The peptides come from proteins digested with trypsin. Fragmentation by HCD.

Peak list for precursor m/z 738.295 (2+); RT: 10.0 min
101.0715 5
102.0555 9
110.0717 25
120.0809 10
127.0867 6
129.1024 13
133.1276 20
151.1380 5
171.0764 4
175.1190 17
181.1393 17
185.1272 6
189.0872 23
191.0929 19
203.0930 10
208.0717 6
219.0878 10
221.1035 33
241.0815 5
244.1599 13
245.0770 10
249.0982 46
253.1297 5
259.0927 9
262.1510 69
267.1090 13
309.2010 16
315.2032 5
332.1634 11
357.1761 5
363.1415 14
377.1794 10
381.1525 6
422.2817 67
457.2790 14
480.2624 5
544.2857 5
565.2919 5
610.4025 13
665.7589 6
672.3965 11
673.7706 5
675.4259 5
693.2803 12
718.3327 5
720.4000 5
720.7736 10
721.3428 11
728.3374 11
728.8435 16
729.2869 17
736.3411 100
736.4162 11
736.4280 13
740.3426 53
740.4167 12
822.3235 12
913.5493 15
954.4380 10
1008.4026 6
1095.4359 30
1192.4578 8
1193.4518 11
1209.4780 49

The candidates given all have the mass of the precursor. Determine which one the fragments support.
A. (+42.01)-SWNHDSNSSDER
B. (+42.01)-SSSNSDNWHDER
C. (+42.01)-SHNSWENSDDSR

Best fit: C
Matched ions (b and y): 2 for A, 2 for B and 11 for C.

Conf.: 99%
Assignments:
102.0555	a1
110.0717	imm(H)
175.1190	y1
249.0982	b2-H2O
262.1510	y2
267.1090	b2
363.1415	b3-H2O
377.1794	y3
381.1525	b3
673.7706	y11^2+
693.2803	y6
729.2869	precursor-H2O^2+
822.3235	y7
1008.4026	y8
1095.4359	y9
1192.4578	y10-NH3
1193.4518	y10-NH3 isotope
1209.4780	y10